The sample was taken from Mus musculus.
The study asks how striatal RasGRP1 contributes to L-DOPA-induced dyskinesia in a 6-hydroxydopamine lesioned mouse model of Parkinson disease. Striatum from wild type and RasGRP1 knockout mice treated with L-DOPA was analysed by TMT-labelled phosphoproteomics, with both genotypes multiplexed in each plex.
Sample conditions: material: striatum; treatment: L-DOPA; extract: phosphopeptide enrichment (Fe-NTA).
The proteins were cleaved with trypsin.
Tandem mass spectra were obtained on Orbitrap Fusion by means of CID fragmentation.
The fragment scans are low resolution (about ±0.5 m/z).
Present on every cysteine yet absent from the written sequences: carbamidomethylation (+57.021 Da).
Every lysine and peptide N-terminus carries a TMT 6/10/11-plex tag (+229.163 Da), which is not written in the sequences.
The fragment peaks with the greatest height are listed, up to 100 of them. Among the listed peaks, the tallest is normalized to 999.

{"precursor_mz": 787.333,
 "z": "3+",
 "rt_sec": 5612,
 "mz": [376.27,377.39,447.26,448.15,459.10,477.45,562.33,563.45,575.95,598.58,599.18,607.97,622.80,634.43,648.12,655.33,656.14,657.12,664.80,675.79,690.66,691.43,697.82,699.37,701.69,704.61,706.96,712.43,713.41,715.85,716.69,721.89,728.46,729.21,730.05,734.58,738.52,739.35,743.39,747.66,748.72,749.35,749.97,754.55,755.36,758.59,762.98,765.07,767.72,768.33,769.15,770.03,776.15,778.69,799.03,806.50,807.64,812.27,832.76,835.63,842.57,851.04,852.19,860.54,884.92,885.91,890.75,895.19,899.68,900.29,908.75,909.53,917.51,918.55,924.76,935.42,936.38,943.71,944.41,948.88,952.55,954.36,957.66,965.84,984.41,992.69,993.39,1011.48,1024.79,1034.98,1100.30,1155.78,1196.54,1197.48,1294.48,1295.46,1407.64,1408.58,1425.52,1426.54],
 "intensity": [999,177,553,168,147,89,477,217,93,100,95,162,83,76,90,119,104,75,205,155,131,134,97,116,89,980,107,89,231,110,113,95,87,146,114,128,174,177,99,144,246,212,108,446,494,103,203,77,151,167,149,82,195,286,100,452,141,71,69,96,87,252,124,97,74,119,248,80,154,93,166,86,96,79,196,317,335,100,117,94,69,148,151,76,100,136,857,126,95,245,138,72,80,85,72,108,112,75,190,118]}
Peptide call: ES[Phospho]S[Phospho]DSTNTTIEDEDAK
Assignment confidence: outside chance
Other possibilities: ESS[Phospho]DS[Phospho]TNTTIEDEDAK (outside chance); ESSDS[Phospho]TNT[Phospho]TIEDEDAK (outside chance); ES[Phospho]SDS[Phospho]TNTTIEDEDAK (outside chance)
Localization is not certain.
Precursor neutral mass: 2358.977 Da
Interpreted peaks (first sequence): y1 376.27, y2 447.26, y3 562.33, y4 691.43, y5 806.50, y6 935.42, b5 895.19, b10 1425.52, b10^2+ 713.41, y15-H3PO4^2+ 952.55, b9-H2O 1294.48, b9-H3PO4^2+ 607.97, b13-H3PO4^2+ 851.04, prec-H3PO4^3+ 754.55, y1 isotope 377.39, y2 isotope 448.15, y3 isotope 563.45, y5 isotope 807.64, b10 isotope 1426.54